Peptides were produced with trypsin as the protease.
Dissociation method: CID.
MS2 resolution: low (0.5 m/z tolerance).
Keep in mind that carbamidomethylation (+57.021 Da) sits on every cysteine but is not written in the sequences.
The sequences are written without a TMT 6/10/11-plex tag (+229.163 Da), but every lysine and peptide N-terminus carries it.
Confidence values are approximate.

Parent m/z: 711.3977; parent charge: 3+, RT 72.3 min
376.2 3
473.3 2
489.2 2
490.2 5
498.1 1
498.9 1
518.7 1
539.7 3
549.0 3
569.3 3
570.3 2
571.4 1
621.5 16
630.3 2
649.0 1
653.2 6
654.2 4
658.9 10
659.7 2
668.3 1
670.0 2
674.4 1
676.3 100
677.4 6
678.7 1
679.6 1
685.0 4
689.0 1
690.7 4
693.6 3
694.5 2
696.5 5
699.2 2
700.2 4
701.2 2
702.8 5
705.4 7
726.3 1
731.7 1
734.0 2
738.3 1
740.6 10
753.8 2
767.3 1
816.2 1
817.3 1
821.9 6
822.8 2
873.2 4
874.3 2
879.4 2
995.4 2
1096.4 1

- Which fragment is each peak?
  676.3 = y9++ | 621.5 = b10-H2O++ | 658.9 = b11++ | 740.6 = b12++ | 705.4 = prec-H2O+++ | 653.2 = y3+ | 821.9 = b13++ | 490.2 = y2+ | 873.2 = y5+ | 654.2 = y3+ isotope | 569.3 = y7++ | 376.2 = y1+ | 539.7 = b9-H2O++ | 874.3 = y5+ isotope | 489.2 = b8-H2O++

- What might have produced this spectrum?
  AGIVPNTITYGYYNK
Estimated confidence: 99%

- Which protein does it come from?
  DENN domain-containing protein 4B (Dennd4b, Q3U1Y4), residues 842 to 856.